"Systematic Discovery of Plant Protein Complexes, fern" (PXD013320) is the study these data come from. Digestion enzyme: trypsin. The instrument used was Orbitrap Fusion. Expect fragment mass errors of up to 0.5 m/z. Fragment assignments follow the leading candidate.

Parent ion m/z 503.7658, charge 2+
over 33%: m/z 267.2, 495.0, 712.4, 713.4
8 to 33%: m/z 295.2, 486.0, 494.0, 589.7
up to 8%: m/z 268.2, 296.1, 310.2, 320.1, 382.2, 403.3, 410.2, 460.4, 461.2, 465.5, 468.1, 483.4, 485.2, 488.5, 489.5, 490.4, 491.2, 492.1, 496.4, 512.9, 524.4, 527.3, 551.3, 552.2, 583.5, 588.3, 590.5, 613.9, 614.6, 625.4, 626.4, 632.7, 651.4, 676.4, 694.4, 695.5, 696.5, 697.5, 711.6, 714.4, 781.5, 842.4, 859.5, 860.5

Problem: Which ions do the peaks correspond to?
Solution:
267.2 a2
295.2 b2
310.2 y2
382.2 b3
495.0 precursor-18^2
625.4 y5
626.4 y5 iso1
694.4 y6-18
695.5 y6-18 iso1
712.4 y6
713.4 y6 iso1
859.5 y7

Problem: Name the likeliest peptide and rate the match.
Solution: FFSTTLYK, 0.99

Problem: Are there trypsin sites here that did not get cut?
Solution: No, none.

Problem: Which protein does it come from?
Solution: Germin-like protein (KP509_15G000200, A0A8T2T4Q7), residues 146 to 153.

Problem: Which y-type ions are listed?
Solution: y2, y5, y6 and y7.

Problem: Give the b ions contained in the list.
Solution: b2 and b3.